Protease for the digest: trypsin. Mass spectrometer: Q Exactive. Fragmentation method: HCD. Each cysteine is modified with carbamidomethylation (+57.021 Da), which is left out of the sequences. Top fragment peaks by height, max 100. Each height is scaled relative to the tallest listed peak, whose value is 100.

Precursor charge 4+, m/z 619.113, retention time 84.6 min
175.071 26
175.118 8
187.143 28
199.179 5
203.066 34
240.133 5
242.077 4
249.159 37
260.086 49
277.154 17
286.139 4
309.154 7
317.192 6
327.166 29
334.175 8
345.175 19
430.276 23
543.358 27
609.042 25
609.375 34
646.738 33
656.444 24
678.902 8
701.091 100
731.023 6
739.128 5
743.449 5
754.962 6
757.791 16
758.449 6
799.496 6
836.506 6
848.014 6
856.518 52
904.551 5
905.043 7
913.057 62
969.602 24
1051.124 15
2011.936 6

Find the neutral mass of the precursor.
From (m/z − 1.00728) × 4 we get 2472.423 Da.

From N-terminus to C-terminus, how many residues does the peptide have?
21 residues long.

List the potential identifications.
1. SDGIYIINLKRTWEKLLLAAR [very strong, 99%]

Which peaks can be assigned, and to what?
175.118 -> y1 | 317.192 -> y3 | 430.276 -> y4 | 543.358 -> y5 | 656.444 -> y6 | 678.902 -> y11^2 | 799.496 -> y13^2 | 856.518 -> y14^2 | 913.057 -> y15^2 | 609.042 -> y15^3 | 969.602 -> y16^2 | 646.738 -> y16^3 | 1051.124 -> y17^2 | 701.091 -> y17^3 | 757.791 -> y19^3 | 203.066 -> b2 | 260.086 -> b3 | 904.551 -> y15-17^2 | 242.077 -> b3-18 | 175.071 -> a2 | 249.159 -> int. IY-28 | 277.154 -> int. IY | 286.139 -> int. DGI | 334.175 -> int. GIY | 609.375 -> y15^3 isotope

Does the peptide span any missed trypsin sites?
The number of missed sites is 3: after K10, R11 and K15.